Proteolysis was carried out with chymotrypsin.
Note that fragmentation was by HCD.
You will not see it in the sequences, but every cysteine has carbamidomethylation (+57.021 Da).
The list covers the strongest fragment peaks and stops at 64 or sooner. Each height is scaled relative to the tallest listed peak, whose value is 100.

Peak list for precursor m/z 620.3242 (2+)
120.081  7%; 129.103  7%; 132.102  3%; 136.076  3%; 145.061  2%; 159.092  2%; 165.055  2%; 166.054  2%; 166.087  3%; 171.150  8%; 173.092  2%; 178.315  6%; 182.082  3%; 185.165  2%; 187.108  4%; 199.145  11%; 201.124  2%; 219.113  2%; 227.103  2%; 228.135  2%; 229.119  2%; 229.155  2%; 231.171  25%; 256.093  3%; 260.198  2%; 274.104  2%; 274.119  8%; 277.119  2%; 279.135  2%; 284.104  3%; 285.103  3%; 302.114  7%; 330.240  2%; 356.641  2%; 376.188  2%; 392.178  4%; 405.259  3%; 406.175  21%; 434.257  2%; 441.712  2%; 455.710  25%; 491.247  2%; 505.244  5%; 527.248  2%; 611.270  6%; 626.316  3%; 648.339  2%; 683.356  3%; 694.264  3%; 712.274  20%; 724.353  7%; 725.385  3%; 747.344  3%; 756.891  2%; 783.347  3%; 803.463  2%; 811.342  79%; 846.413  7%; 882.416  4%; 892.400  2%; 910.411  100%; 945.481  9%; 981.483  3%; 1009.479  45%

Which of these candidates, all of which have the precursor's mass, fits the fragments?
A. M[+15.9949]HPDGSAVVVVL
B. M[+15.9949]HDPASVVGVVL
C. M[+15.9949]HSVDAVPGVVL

A. Count of matched b and y ions: 12 for A, 8 for B and 8 for C.

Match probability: 98%
Assigned peaks: y1+ (132.10); int. GS (145.06); int. VV-CO (171.15); int. VV (199.15); y2+ (231.17); b2+ (285.10); y3+ (330.24); b7++ (356.64); b8++ (406.18); b9++ (455.71); b10++ (505.24); int. PDGSAV (527.25); b7-H2O+ (694.26); b7+ (712.27); b8-CH4SO+ (747.34); a8+ (783.35); b8+ (811.34); b9-CH4SO+ (846.41); a9+ (882.42); b9-H2O+ (892.40); b9+ (910.41); b10-CH4SO+ (945.48); a10+ (981.48); b10+ (1009.48)